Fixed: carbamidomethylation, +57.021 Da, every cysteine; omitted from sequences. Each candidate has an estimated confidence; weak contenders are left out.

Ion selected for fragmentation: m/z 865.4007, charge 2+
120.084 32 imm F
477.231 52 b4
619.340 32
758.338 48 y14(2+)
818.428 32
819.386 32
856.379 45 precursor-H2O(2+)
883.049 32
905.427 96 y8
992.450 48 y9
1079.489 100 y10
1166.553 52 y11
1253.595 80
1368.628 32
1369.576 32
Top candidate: ITFDSSSSSPNDM(+15.99)VVK (prob. 0.90)
Theoretical neutral mass: 1728.7876 Da | Precursor mass error: -0.5 ppm | Matched intensity: 64% | Bond coverage: 6 of 15 | Protein: Calcium-transporting ATPase (T265_01286, A0A074ZYQ5) | Protein positions: 632-647 | Protein's organism: Opisthorchis viverrini | Neutral mass: 1728.787 Da | Order not fixed by the main ion series: I1-T2, F3-D4, S9-K16

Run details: Organism(s): Opisthorchis viverrini. Sample details: material: extracellular vesicles pelleting at 15,000 g (microvesicles); extract: EV cargo (luminal) proteins. Digestion protease: trypsin. Acquired on TripleTOF 6600.